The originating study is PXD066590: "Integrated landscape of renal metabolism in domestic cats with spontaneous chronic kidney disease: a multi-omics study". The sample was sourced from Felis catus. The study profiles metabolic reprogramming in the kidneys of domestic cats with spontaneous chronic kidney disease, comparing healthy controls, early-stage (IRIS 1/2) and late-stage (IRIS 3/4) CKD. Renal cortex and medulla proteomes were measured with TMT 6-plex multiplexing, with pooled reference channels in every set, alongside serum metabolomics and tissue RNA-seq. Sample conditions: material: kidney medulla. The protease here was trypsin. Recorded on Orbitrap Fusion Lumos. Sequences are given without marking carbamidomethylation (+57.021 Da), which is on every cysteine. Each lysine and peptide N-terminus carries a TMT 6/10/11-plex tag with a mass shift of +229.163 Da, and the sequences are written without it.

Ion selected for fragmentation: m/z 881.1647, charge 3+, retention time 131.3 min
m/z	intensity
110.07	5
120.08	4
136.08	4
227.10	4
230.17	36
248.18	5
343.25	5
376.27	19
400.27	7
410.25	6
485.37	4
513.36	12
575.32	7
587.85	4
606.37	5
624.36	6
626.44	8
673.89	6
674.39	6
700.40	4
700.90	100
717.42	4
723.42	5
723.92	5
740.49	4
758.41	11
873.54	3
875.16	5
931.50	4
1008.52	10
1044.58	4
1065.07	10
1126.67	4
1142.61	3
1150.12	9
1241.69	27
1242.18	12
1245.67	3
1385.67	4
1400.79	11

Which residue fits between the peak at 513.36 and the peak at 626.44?
The observed gap, 113.08, agrees with the residue mass of leucine or isoleucine (L/I), 113.08.

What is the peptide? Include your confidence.
IGIIGGTGLDDPEILEGRTEK - near certain

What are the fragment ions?
y10++	700.90
cleaved tag	230.17
b11	1241.69
y1	376.27
b3	513.36
y11++	758.41
y10	1400.79
y18++	1065.07
y17++	1008.52
y20++	1150.12
b4	626.44
b2	400.27
y5++	410.25
precursor-H2O+++	875.16
y3	606.37
b1	343.25
a3	485.37
internal-PE	227.10
b6	740.49
b10	1126.67
y8++	587.85
y6-NH3	931.50
y7-NH3	1044.58